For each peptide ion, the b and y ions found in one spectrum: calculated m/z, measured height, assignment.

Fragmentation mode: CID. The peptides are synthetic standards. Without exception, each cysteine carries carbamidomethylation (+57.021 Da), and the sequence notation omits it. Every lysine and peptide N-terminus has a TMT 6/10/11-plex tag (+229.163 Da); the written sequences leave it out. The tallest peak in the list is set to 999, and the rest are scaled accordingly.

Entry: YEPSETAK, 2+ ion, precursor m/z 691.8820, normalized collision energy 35
<pre>
#1 376.276|130 [y1]
#2 393.234|160 [b1]
#3 447.313|60 [y2]
#4 495.769|20 [y7^2+]
#5 522.276|739 [b2]
#6 548.361|170 [y3]
#7 619.329|40 [b3]
#8 677.403|60 [y4]
#9 706.361|20 [b4]
#10 764.435|40 [y5]
#11 835.404|110 [b5]
#12 861.488|999 [y6]
#13 936.451|60 [b6]
#14 990.531|200 [y7]
#15 1007.488|80 [b7]
</pre>

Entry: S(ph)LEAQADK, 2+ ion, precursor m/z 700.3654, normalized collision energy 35
<pre>
#1 376.276|999 [y1]
#2 397.169|160 [b1]
#3 491.303|140 [y2]
#4 510.253|20 [b2]
#5 562.340|250 [y3]
#6 639.295|270 [b3]
#7 690.398|140 [y4]
#8 710.332|90 [b4]
#9 761.435|509 [y5]
#10 838.391|140 [b5]
#11 890.478|250 [y6]
#12 909.428|80 [b6]
#13 1003.562|340 [y7]
#14 1024.455|529 [b7]
</pre>

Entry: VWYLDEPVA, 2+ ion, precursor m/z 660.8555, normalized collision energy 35
<pre>
#1 286.176|338 [y3]
#2 329.239|31 [b1]
#3 415.219|31 [y4]
#4 515.318|46 [b2]
#5 530.246|77 [y5]
#6 643.330|184 [y6]
#7 678.381|61 [b3]
#8 791.465|169 [b4]
#9 806.393|31 [y7]
#10 906.492|108 [b5]
#11 992.472|31 [y8]
#12 1035.535|999 [b6]
</pre>

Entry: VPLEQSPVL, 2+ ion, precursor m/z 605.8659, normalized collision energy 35
<pre>
#1 328.223|411 [y3]
#2 329.239|333 [b1]
#3 415.255|196 [y4]
#4 539.375|98 [b3]
#5 543.314|78 [y5]
#6 668.418|118 [b4]
#7 672.356|39 [y6]
#8 796.477|274 [b5]
#9 882.493|314 [y8]
#10 883.509|999 [b6]
#11 1079.630|59 [b8]
</pre>

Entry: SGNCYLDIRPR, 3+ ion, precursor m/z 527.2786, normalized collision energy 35
<pre>
#1 175.119|30 [y1]
#2 271.182|999 [y4^2+]
#3 272.172|110 [y2]
#4 328.696|10 [y5^2+]
#5 374.224|20 [b2]
#6 385.238|40 [y6^2+]
#7 428.273|10 [y3]
#8 488.267|30 [b3]
#9 541.357|40 [y4]
#10 632.317|10 [y10^2+]
#11 648.297|90 [b4]
#12 654.832|90 [b9^2+]
#13 656.384|60 [y5]
#14 703.358|30 [b10^2+]
#15 769.468|20 [y6]
#16 811.361|40 [b5]
#17 1039.472|300 [b7]
</pre>

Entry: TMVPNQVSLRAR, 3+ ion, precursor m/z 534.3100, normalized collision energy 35
<pre>
#1 175.119|70 [y1]
#2 246.156|40 [y2]
#3 258.174|20 [y4^2+]
#4 301.690|30 [y5^2+]
#5 331.218|70 [b1]
#6 351.224|40 [y6^2+]
#7 402.257|30 [y3]
#8 415.254|90 [y7^2+]
#9 462.258|280 [b2]
#10 472.275|20 [y8^2+]
#11 515.341|130 [y4]
#12 520.802|250 [y9^2+]
#13 561.327|999 [b3]
#14 570.336|70 [y10^2+]
#15 602.373|210 [y5]
#16 635.856|180 [y11^2+]
#17 678.387|290 [b10^2+]
#18 701.442|130 [y6]
#19 713.906|300 [b11^2+]
#20 772.422|140 [b5]
#21 829.500|20 [y7]
#22 900.481|80 [b6]
#23 999.549|10 [b7]
#24 1040.596|30 [y9]
</pre>

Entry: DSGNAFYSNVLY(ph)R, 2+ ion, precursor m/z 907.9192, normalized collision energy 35
<pre>
#1 345.197|559 [b1]
#2 416.192|20 [y6^2+]
#3 418.149|230 [y2]
#4 432.229|200 [b2]
#5 489.251|160 [b3]
#6 497.723|30 [y7^2+]
#7 531.233|380 [y3]
#8 571.258|20 [y8^2+]
#9 603.294|529 [b4]
#10 606.776|30 [y9^2+]
#11 630.301|220 [y4]
#12 663.798|10 [y10^2+]
#13 674.331|749 [b5]
#14 692.308|60 [y11^2+]
#15 735.824|40 [y12^2+]
#16 744.344|250 [y5]
#17 821.399|999 [b6]
#18 831.376|749 [y6]
#19 984.462|779 [b7]
#20 994.439|709 [y7]
#21 1071.495|260 [b8]
#22 1141.508|589 [y8]
#23 1185.537|390 [b9]
#24 1212.545|390 [y9]
#25 1284.606|639 [b10]
#26 1326.588|210 [y10]
#27 1383.609|230 [y11]
#28 1397.690|330 [b11]
#29 1470.641|779 [y12]
#30 1640.719|310 [b12]
</pre>

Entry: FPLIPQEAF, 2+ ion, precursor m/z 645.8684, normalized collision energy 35
<pre>
#1 377.239|30 [b1]
#2 587.375|50 [b3]
#3 591.277|669 [y5]
#4 700.460|999 [b4]
#5 704.361|50 [y6]
#6 914.498|30 [y8]
#7 925.571|20 [b6]
#8 1054.613|20 [b7]
</pre>

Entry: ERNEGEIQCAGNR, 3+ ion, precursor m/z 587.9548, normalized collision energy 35
<pre>
#1 175.119|60 [y1]
#2 209.114|20 [y4^2+]
#3 258.161|150 [b2^2+]
#4 289.162|50 [y2]
#5 315.182|200 [b3^2+]
#6 346.183|150 [y3]
#7 353.158|10 [y6^2+]
#8 359.213|120 [b1]
#9 379.703|639 [b4^2+]
#10 408.214|130 [b5^2+]
#11 409.701|40 [y7^2+]
#12 417.220|350 [y4]
#13 472.735|999 [b6^2+]
#14 474.222|50 [y8^2+]
#15 515.314|200 [b2]
#16 529.277|280 [b7^2+]
#17 567.254|270 [y10^2+]
#18 577.251|699 [y5]
#19 593.307|370 [b8^2+]
#20 629.357|80 [b3]
#21 673.322|509 [b9^2+]
#22 702.326|190 [y12^2+]
#23 705.310|529 [y6]
#24 708.841|370 [b10^2+]
#25 737.351|420 [b11^2+]
#26 758.399|100 [b4]
#27 794.373|989 [b12^2+]
#28 815.421|20 [b5]
#29 818.394|470 [y7]
#30 944.464|170 [b6]
#31 947.436|50 [y8]
#32 1004.458|340 [y9]
#33 1057.548|80 [b7]
#34 1133.500|40 [y10]
#35 1185.606|30 [b8]
#36 1247.543|40 [y11]
</pre>